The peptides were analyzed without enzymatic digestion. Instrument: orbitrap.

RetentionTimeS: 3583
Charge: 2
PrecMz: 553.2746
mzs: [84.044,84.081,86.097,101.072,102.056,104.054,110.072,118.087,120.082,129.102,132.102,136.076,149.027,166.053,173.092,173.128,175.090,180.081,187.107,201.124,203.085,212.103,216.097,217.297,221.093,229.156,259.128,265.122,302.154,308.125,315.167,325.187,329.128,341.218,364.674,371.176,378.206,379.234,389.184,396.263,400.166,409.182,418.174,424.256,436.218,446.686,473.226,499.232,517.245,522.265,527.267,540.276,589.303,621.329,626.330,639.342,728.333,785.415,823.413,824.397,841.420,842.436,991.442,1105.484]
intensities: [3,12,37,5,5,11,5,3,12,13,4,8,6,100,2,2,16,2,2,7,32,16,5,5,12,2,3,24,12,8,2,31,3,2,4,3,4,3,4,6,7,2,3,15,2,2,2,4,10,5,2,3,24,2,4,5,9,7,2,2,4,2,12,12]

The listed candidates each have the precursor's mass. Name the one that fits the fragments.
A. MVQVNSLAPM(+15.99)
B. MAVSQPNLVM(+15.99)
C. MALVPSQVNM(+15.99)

The answer is MAVSQPNLVM(+15.99), option B. Matched b and y ions per candidate: 1 for A, 10 for B and 2 for C.

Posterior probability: 99%
Annotated peaks: {"166.053": "y1", "265.122": "y2", "378.206": "y3", "589.303": "y5", "203.085": "b2", "302.154": "b3", "389.184": "b4", "517.245": "b5", "728.333": "b7", "841.420": "b8", "102.056": "y1-CH4SO", "201.124": "y2-CH4SO", "371.176": "b4-H2O", "499.232": "b5-H2O", "823.413": "b8-H2O", "824.397": "b8-NH3", "175.090": "a2", "187.107": "int. VS", "212.103": "int. PN", "216.097": "int. SQ", "315.167": "int. VSQ", "325.187": "int. PNL", "424.256": "int. PNLV", "84.044": "immonium Q-NH3", "86.097": "immonium L/I", "101.072": "immonium Q", "104.054": "immonium M"}